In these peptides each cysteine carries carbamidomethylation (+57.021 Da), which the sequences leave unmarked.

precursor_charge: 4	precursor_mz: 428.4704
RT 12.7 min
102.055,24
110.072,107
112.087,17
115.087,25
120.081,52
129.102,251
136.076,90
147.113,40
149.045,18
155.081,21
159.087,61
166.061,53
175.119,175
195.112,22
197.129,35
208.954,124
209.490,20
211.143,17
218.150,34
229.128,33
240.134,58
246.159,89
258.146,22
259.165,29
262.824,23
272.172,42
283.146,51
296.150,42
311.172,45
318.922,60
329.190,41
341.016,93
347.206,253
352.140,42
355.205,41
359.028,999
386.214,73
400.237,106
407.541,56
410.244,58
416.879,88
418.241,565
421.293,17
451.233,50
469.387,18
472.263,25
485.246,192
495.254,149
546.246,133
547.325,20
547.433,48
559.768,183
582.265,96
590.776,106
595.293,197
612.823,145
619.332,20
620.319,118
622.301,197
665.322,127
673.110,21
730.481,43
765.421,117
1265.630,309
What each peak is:
immonium E 102.055
immonium H 110.072
immonium R-NH3 112.087
b1 166.061
y1 175.119
y2-NH3 229.128
y2 246.159
y3-H2O 329.190
y3 347.206
b2 352.140
y4 418.241
b8-H2O++ 546.246
b9-NH3++ 582.265
b9++ 590.776
Matches:
1. [+27.9949]-HWKENEKEAIATAR, fairly confident
Mods: formylation on the N-terminus | Chemical formula: C74H115N23O24 | Precursor mass error: +2.3 ppm | Explained intensity: 27% | Bond coverage: 7 of 13 | Protein: Uncharacterized protein (CHLRE_01g026600v5, A8HQ77) | Residues: 136-149 | Taxon: Chlamydomonas reinhardtii | Neutral mass: 1709.852 Da

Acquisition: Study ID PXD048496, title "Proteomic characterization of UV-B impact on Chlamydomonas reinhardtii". In terms of species, the sample is from Chlamydomonas reinhardtii. The sample: material: cells, membrane-enriched pellet; treatment: control (UV-B blocked); time: 16 h; medium: High Salt Medium. Proteins were subjected to digestion with trypsin. Spectra were acquired on Q Exactive HF.